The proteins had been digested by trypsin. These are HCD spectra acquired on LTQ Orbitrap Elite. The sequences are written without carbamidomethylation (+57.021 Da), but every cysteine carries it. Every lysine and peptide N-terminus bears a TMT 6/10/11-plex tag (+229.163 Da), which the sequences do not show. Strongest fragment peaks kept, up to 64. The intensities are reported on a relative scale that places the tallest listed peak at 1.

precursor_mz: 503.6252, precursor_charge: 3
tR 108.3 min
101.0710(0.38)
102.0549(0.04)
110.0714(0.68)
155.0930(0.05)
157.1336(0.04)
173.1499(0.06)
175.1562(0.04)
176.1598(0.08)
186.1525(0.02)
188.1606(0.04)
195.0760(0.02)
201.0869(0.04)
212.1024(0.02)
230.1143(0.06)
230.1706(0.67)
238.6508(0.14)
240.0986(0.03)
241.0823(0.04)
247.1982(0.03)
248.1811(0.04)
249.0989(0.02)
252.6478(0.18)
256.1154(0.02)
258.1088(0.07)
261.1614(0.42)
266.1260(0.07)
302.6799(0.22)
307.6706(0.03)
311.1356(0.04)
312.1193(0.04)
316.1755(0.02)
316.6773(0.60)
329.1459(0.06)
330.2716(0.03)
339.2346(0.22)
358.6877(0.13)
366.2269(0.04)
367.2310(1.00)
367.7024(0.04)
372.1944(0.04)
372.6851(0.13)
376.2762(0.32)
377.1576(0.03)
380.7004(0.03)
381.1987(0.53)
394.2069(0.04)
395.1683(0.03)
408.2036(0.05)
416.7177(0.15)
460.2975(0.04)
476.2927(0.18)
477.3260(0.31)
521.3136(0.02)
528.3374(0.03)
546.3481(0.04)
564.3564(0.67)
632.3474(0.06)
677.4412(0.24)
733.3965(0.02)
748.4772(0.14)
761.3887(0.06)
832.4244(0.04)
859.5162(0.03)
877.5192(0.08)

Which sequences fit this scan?
- HHQEALSTK, 99%

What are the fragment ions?
376.2762 → y1
477.3260 → y2
564.3564 → y3
677.4412 → y4
748.4772 → y5
877.5192 → y6
367.2310 → b1
252.6478 → b2^2
632.3474 → b3
316.6773 → b3^2
761.3887 → b4
381.1987 → b4^2
832.4244 → b5
416.7177 → b5^2
460.2975 → y2-NH3
546.3481 → y3-H2O
366.2269 → y5-NH3^2
859.5162 → y6-H2O
307.6706 → b3-H2O^2
372.1944 → b4-H2O^2
372.6851 → b4-NH3^2
408.2036 → b5-NH3^2
339.2346 → a1
476.2927 → a2
733.3965 → a4
201.0869 → int(EA)
230.1143 → int(QE-CO)
240.0986 → int(QE-H2O)
258.1088 → int(QE)
266.1260 → int(HQ)
311.1356 → int(QEA-H2O)
329.1459 → int(QEA)
377.1576 → int(HQE-H2O)
395.1683 → int(HQE)
101.0710 → immonium Q
102.0549 → immonium E
110.0714 → immonium H
230.1706 → tag ion

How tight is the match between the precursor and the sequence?
Calculated m/z 503.6244 implies an error of +1.7 ppm.

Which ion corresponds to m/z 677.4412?
m/z 677.4412 is assigned as y4, that is, the last 4 residues (LSTK), charge 1+.

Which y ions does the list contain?
y1, y2, y3, y4, y5 and y6.